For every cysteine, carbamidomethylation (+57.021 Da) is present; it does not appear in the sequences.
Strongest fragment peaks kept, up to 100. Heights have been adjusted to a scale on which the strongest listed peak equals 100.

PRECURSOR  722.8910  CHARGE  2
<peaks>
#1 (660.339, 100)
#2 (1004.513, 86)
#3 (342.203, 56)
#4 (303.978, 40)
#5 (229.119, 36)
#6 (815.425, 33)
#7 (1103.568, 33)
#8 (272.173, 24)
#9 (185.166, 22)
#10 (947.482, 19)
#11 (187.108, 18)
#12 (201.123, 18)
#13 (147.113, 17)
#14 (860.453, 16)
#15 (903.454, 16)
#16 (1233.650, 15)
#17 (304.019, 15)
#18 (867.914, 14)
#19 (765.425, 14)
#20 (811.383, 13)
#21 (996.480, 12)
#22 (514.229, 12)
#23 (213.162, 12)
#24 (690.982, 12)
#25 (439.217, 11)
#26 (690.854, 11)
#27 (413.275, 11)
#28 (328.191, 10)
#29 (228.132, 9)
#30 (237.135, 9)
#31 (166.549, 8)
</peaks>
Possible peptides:
#1 IDLVGSSIPGMLDK (0.99)
Mods: none
Matched intensity: 57%
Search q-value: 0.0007
Peak labels: 147.11 -> y1, 185.17 -> internal LV-CO, 201.12 -> a2, 213.16 -> internal LV, 229.12 -> b2, 342.20 -> b3, 660.34 -> y6, 860.45 -> y8, 947.48 -> y9, 1004.51 -> y10, 1103.57 -> y11

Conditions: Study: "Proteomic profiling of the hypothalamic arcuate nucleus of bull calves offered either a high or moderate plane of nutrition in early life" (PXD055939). Sample: Bos taurus. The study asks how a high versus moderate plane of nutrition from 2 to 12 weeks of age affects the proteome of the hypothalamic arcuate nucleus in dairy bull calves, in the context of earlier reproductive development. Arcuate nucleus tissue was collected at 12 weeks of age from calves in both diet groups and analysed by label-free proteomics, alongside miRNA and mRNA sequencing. Conditions of this sample: material: hypothalamic arcuate nucleus. The protease used was trypsin. The instrument in this experiment was Q Exactive HF; ions were fragmented by HCD.